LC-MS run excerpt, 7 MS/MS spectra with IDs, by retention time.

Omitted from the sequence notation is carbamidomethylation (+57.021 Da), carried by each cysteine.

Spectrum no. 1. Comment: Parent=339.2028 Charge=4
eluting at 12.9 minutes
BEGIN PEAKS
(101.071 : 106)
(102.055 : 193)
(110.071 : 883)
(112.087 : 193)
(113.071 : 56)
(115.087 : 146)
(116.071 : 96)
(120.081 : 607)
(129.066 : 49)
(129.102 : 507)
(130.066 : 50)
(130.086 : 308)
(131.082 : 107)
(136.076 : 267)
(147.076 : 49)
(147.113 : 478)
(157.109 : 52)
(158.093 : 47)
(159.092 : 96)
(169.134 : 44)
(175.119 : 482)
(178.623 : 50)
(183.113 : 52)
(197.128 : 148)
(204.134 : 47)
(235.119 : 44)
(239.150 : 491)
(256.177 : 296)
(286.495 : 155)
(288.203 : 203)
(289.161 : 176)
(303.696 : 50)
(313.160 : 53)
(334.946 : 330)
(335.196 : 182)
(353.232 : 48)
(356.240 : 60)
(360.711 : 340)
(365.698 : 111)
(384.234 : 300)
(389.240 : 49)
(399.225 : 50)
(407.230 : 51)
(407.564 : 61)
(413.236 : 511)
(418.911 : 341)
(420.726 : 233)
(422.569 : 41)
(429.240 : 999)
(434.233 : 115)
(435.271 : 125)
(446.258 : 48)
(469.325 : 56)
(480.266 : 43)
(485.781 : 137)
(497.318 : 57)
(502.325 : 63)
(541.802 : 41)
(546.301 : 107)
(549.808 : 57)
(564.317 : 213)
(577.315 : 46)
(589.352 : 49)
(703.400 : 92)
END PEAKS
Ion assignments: 101.071 -> Q immonium | 102.055 -> E immonium | 110.071 -> H immonium | 112.087 -> R-NH3 immonium | 120.081 -> b2-NH3++ | 157.109 -> y1-H2O+ | 158.093 -> y1-NH3+ | 175.119 -> y1+ | 239.150 -> b2-NH3+ | 256.177 -> b2+ | 286.495 -> y6+++ | 288.203 -> y2+ | 334.946 -> parent-NH3++++ | 335.196 -> parent-NH3++++ 13C | 356.240 -> a3+ | 360.711 -> y5++ | 384.234 -> b3+ | 418.911 -> y9+++ | 420.726 -> y6-NH3++ | 429.240 -> y6++ | 435.271 -> y3+ | 469.325 -> a4+ | 485.781 -> y7++ | 497.318 -> b4+ | 546.301 -> y4-H2O+ | 549.808 -> y8++ | 564.317 -> y4+
Hits: {"VRQLHREFLR": 0.99}

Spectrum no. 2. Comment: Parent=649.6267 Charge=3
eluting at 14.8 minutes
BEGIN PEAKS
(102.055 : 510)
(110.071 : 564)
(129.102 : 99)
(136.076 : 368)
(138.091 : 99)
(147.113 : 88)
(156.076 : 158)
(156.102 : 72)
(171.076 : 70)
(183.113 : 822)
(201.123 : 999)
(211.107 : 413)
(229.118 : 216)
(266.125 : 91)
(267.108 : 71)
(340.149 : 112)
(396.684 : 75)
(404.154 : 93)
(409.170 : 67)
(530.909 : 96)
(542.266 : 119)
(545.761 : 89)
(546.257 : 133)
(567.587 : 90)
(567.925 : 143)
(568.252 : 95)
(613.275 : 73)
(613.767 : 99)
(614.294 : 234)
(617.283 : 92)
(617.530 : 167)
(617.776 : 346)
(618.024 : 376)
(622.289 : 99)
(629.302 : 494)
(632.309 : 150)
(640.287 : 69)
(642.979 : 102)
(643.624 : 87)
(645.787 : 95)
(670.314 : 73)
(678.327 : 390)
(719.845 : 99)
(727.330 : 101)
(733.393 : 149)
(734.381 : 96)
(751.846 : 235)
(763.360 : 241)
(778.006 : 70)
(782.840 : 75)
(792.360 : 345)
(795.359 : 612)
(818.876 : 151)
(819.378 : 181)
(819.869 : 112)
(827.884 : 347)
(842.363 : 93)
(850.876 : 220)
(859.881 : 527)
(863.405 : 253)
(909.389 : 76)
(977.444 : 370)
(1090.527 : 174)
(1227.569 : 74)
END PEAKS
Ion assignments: 102.055 -> a1+ | 110.071 -> H immonium | 136.076 -> Y immonium | 156.076 -> y1+ | 201.123 -> a2+ | 211.107 -> b2-H2O+ | 229.118 -> b2+ | 266.125 -> internal-GAH | 267.108 -> y2-H2O+ | 340.149 -> b3-H2O+ | 396.684 -> y6++ | 542.266 -> y4+ | 545.761 -> y9++ | 614.294 -> y10++ | 629.302 -> y5+ | 643.624 -> parent-H2O+++ | 678.327 -> y12++ | 719.845 -> y13-CH4SO++ | 751.846 -> y13++ | 763.360 -> y14-CH4SO++ | 792.360 -> y6+ | 795.359 -> y14++ | 827.884 -> y15-CH4SO++ | 850.876 -> y15-H2O++ | 859.881 -> y15++ | 863.405 -> y7+ | 977.444 -> y8+ | 1090.527 -> y9+ | 1227.569 -> y10+
Hits: {"EVESM(ox)GAHLNAYSTREH": 0.99}

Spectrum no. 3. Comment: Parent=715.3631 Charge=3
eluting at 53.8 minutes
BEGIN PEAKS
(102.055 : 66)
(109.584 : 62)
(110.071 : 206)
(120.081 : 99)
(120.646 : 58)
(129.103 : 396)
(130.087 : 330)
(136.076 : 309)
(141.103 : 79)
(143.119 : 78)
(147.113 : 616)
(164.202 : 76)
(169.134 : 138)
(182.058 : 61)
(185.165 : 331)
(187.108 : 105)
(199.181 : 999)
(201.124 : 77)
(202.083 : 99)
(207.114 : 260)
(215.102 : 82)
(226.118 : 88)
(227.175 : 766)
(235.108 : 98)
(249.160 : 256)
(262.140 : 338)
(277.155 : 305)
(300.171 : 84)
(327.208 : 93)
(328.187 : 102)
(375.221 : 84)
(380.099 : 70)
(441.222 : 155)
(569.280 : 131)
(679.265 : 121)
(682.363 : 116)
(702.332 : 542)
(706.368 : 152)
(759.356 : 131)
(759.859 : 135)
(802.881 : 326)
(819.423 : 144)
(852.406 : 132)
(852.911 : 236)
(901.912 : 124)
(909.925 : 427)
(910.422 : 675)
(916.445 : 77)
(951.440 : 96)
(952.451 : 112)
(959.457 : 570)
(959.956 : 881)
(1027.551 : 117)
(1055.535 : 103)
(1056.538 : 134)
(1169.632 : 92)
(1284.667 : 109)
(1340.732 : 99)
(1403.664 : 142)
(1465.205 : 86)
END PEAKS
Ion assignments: 102.055 -> E immonium | 110.071 -> H immonium | 199.181 -> a2+ | 227.175 -> b2+ | 328.187 -> internal-LVD | 441.222 -> y3+ | 569.280 -> y4+ | 682.363 -> y5+ | 702.332 -> y11++ | 759.356 -> y12++ | 759.859 -> y12++ 13C | 802.881 -> y13++ | 819.423 -> y6+ | 852.406 -> y14++ | 852.911 -> y14++ 13C | 909.925 -> y15++ | 910.422 -> y15++ 13C | 959.457 -> y16++ | 959.956 -> y16++ 13C | 1403.664 -> y11+
Hits: {"ILVDVSNPTEQEHLQHRE": 0.99}

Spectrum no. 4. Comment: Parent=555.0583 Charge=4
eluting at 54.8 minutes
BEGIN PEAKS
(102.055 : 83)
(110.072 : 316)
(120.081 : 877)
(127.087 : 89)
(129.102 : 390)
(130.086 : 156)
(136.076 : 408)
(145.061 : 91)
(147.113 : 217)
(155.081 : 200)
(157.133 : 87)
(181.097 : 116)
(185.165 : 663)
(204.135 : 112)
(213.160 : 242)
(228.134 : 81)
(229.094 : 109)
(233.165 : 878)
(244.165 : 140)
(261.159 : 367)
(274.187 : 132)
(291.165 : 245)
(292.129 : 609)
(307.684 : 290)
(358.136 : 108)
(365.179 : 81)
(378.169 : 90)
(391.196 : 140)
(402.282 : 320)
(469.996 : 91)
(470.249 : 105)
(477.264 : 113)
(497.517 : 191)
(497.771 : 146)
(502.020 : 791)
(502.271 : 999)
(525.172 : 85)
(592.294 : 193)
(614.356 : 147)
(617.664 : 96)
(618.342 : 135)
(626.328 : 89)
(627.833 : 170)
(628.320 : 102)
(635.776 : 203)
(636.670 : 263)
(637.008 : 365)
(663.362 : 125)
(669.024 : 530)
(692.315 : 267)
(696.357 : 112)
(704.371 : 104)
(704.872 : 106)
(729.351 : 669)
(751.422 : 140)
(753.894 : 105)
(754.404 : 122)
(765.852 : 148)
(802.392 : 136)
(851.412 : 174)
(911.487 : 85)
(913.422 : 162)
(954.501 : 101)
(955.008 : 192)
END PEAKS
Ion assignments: 110.072 -> H immonium | 129.102 -> y1-H2O+ | 130.086 -> y1-NH3+ | 147.113 -> y1+ | 185.165 -> a2+ | 213.160 -> b2+ | 307.684 -> y5++ | 402.282 -> y3+ | 502.020 -> y19++++ | 502.271 -> y19++++ 13C | 614.356 -> y5+ | 617.664 -> y17+++ | 636.670 -> y18+++ | 637.008 -> y18+++ 13C | 669.024 -> y19+++ | 704.371 -> y12++ | 704.872 -> y12++ 13C | 751.422 -> y6+ | 954.501 -> y18++ | 955.008 -> y18++ 13C
Hits: {"VLPGSGSLVGQRLSDHPDVRK": 0.90}

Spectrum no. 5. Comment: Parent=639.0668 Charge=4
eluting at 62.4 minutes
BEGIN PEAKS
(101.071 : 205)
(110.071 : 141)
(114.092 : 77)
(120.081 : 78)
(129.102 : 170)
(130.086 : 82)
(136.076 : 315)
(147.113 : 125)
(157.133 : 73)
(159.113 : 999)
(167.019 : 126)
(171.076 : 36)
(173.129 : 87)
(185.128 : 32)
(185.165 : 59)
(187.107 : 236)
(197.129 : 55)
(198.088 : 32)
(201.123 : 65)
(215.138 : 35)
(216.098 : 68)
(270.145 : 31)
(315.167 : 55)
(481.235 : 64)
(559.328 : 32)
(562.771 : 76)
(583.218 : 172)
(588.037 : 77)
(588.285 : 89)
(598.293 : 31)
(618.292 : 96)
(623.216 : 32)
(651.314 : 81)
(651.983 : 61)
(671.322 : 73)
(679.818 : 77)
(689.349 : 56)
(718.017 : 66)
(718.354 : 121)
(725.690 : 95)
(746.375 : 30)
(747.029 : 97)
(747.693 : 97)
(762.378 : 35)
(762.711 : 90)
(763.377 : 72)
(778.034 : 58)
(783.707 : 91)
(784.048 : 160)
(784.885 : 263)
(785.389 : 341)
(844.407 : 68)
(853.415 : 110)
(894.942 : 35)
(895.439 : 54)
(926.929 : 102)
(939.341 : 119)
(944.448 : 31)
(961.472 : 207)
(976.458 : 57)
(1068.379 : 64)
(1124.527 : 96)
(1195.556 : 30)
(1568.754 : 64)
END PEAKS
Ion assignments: 101.071 -> Q immonium | 110.071 -> H immonium | 129.102 -> y1-H2O+ | 130.086 -> y1-NH3+ | 136.076 -> Y immonium | 147.113 -> y1+ | 159.113 -> a2+ | 173.129 -> internal-SL-CO | 187.107 -> b2+ | 198.088 -> internal-QS-H2O | 201.123 -> internal-SL | 216.098 -> internal-QS | 315.167 -> b3+ | 481.235 -> y8++ | 559.328 -> y4+ | 562.771 -> y9++ | 598.293 -> y10++ | 618.292 -> y15+++ | 651.314 -> y16+++ | 671.322 -> b12-NH3++ | 679.818 -> y11++ | 718.017 -> y18+++ | 718.354 -> y18+++ 13C | 747.029 -> y19+++ | 784.885 -> y13++ | 785.389 -> y13++ 13C | 844.407 -> y14-H2O++ | 853.415 -> y14++ | 926.929 -> y15++ | 944.448 -> y8-NH3+ | 961.472 -> y8+ | 976.458 -> y16++ | 1124.527 -> y9+ | 1195.556 -> y10+ | 1568.754 -> y13+
Hits: {"SVQSSLVM(ox)HPIYAYGSEEQRQK": 0.99}

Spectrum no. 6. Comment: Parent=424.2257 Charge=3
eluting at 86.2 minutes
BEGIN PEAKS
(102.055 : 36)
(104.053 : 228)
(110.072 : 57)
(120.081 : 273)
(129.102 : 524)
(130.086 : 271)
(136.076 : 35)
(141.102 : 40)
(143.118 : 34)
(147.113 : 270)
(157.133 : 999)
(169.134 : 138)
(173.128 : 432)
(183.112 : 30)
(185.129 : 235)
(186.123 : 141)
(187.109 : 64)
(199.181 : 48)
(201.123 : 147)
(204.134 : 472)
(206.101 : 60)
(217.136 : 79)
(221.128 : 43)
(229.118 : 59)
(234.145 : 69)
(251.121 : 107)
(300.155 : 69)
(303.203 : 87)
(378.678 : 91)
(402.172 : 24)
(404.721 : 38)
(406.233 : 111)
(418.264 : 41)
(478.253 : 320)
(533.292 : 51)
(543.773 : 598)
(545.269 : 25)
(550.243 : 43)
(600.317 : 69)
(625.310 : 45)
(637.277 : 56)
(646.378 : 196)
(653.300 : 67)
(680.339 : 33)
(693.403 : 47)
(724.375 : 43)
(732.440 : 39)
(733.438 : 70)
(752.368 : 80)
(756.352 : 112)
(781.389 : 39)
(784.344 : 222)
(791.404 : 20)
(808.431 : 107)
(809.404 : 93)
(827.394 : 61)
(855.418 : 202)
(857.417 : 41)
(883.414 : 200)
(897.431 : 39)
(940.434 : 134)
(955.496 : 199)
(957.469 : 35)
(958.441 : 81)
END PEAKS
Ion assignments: 104.053 -> M immonium | 120.081 -> F immonium | 129.102 -> y1-H2O+ | 130.086 -> y1-NH3+ | 147.113 -> y1+ | 157.133 -> a2+ | 185.129 -> b2+ | 186.123 -> y2-H2O+ | 187.109 -> y2-NH3+ | 204.134 -> y2+ | 303.203 -> y3+ | 404.721 -> y7++ | 478.253 -> y8++ | 543.773 -> y9++ | 550.243 -> internal-MFDR | 600.317 -> y10++ | 693.403 -> y6+ | 791.404 -> y7-NH3+ | 808.431 -> y7+ | 955.496 -> y8+
Hits: {"ALMFDRSFVGK": 0.99}

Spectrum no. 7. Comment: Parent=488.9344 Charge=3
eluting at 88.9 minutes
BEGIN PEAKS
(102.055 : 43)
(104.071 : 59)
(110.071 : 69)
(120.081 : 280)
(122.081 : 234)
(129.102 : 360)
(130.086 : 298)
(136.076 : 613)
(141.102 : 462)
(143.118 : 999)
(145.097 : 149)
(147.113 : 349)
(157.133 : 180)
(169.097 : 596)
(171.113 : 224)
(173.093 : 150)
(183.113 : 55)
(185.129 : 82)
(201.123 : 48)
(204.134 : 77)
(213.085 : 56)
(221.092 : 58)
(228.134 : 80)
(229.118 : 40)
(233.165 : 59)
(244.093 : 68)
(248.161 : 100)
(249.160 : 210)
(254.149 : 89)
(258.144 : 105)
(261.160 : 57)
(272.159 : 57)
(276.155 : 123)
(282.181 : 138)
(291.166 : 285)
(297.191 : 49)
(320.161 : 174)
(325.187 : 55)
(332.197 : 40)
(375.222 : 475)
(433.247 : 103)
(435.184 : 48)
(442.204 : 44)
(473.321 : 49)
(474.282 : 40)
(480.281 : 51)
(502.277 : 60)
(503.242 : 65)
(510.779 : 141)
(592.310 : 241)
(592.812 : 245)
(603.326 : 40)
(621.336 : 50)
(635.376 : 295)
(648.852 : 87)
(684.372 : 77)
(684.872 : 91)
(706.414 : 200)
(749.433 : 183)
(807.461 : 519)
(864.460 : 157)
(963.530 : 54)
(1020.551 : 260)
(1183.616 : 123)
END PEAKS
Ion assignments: 129.102 -> y1-H2O+ | 130.086 -> y1-NH3+ | 136.076 -> Y immonium | 141.102 -> a2+ | 147.113 -> y1+ | 157.133 -> internal-AI-CO | 169.097 -> b2+ | 185.129 -> internal-AI | 221.092 -> internal-YG | 248.161 -> y2+ | 282.181 -> b3+ | 320.161 -> internal-YGV | 375.222 -> y6++ | 433.247 -> internal-IYGV | 435.184 -> internal-YGVD | 502.277 -> internal-TRML | 510.779 -> y9++ | 592.310 -> y10++ | 592.812 -> y10++ 13C | 648.852 -> y11++ | 684.372 -> y12++ | 684.872 -> y12++ 13C | 749.433 -> y6+ | 864.460 -> y7+ | 963.530 -> y8+ | 1020.551 -> y9+ | 1183.616 -> y10+
Hits: {"PAIYGVDTRMLTK": 0.99}

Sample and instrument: The sample originates from Homo sapiens. Recorded for this sample: method: Q Exactive, LC-MS/MS. The method of fragmentation was HCD.